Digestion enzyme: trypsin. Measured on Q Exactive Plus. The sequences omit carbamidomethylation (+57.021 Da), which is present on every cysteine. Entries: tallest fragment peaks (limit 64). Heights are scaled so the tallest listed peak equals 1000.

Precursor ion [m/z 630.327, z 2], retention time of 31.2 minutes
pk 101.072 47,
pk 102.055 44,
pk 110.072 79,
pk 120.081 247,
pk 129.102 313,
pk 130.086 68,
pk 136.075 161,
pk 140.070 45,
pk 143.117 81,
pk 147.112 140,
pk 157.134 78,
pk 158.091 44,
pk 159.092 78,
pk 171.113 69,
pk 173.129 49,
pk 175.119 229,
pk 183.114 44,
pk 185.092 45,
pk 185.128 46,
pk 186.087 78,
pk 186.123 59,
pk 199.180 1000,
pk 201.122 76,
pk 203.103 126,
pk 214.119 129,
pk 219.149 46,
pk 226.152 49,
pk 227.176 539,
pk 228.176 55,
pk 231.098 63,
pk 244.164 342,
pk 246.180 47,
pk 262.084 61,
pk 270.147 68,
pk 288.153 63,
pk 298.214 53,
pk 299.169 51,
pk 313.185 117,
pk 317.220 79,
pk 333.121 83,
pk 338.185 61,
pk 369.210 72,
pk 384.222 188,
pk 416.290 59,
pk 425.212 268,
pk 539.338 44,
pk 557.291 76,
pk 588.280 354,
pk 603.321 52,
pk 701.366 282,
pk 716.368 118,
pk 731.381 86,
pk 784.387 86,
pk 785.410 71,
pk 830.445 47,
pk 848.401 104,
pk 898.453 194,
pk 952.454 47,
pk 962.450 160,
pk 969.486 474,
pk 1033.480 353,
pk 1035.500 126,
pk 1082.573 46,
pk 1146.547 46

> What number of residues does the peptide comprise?
Its length is 10 residues.

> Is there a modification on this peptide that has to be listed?
Yes. What should be reported: oxidation on M5.

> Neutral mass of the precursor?
Evaluating 2 × (m/z − 1.00728) gives 1258.639 Da.

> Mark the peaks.
175.119 [y1], 338.185 [y2], 425.212 [y3], 588.280 [y4], 701.366 [y5], 848.401 [y6], 962.450 [y7], 1033.480 [y8], 227.176 [b2], 298.214 [b3], 158.091 [y1-NH3], 969.486 [y8-CH4SO], 1082.573 [y9-CH4SO], 199.180 [a2], 157.134 [internal LA-CO], 185.128 [internal LA], 186.087 [internal AN], 262.084 [internal NM[Oxidation]], 333.121 [internal ANM[Oxidation]], 136.075 [imm Y], 228.176 [b2 M+1]

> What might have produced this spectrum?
{"LLANM[Oxidation]LYSYR": 0.99}

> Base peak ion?
Ion a2 is the peak at m/z 199.180: the first 2 residues (LL), charge 1+, minus CO.

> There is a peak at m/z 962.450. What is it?
The peak at m/z 962.450 is the ion y7, which here means the last 7 residues (NMLYSYR), charge 1+.